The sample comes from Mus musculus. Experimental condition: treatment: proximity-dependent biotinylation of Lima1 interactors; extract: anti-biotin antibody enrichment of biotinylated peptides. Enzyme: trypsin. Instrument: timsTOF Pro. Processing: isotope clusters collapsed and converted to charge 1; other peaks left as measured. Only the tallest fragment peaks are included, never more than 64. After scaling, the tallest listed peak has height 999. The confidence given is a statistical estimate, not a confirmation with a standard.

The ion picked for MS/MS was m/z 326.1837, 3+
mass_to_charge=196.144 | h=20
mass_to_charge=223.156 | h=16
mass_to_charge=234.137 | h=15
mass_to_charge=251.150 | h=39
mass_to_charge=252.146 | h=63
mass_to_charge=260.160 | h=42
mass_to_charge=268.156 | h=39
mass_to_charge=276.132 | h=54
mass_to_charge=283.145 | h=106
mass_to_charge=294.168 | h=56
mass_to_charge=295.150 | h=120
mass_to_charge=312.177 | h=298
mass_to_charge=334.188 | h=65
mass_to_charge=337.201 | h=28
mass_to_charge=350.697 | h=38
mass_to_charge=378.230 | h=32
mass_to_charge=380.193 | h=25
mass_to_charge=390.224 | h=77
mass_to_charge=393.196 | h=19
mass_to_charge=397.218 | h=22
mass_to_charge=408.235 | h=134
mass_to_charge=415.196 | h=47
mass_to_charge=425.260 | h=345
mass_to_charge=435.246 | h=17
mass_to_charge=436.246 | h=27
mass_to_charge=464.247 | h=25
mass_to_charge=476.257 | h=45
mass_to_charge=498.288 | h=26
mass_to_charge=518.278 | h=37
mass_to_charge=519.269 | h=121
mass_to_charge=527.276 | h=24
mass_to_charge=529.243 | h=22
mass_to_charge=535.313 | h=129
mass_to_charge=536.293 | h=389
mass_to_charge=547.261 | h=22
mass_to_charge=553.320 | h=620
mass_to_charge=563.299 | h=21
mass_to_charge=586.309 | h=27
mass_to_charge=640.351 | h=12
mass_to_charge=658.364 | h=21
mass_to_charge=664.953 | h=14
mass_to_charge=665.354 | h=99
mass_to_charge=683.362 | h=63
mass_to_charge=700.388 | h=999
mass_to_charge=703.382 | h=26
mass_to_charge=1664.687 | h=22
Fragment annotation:
| m/z | ion |
|---|---|
| 700.39 | y5 |
| 553.32 | y4 |
| 536.29 | y4-NH3 |
| 425.26 | y3 |
| 312.18 | y2 |
| 408.24 | y3-NH3 |
| 295.15 | y2-NH3 |
| 683.36 | y5-NH3 |
| 294.17 | y2-H2O |
| 276.13 | int FQ |
| 251.15 | int LH |
| 350.70 | y5++ |
| 223.16 | int LH-CO |
Peptide matches: {"IYFQLHR": 0.99}
Mods: none
Chemical formula: C47H69N13O10
Monoisotopic mass: 975.5290 Da
Bond coverage: 4 of 6
Measured neutral mass: 975.529 Da
Cleavage: one end was not made by the enzyme
Residues the ladder does not order: I1-Y2, H6-R7